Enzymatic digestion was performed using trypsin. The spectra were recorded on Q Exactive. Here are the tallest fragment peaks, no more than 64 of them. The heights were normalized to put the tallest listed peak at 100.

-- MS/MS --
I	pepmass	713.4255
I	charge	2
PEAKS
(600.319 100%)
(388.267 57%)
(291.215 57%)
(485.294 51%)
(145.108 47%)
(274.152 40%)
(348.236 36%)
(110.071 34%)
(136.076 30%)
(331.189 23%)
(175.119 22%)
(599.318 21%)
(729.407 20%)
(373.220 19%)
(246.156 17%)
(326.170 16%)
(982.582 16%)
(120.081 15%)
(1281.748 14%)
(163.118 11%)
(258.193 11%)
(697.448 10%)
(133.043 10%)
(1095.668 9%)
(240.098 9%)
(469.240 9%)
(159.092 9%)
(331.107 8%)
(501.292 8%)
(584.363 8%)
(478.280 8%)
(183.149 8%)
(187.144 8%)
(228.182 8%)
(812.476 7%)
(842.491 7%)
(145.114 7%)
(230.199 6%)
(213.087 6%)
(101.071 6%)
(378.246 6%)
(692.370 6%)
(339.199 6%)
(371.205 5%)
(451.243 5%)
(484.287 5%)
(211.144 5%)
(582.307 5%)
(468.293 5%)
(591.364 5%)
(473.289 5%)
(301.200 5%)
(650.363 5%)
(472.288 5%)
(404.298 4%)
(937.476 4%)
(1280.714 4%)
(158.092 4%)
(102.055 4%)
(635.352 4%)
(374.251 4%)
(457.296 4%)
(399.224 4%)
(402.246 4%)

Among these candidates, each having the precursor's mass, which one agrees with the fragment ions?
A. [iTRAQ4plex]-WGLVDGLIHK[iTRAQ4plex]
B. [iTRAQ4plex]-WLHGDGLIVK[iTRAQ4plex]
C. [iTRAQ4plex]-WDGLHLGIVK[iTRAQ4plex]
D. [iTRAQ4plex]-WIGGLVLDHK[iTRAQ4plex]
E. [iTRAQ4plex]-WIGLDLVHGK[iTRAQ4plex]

E. b and y ions matched: 4 for A, 4 for B, 3 for C, 5 for D and 12 for E.

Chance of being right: 99%
Annotation: y1 = 291.215, y2 = 348.236, y3 = 485.294, y4 = 584.363, y5 = 697.448, y6 = 812.476, y8 = 982.582, y9 = 1095.668, b1 = 331.189, b3 = 501.292, b5 = 729.407, b6 = 842.491, int(IGLD) = 399.224, imm(H) = 110.071, imm(W) = 159.092, cleaved tag = 145.108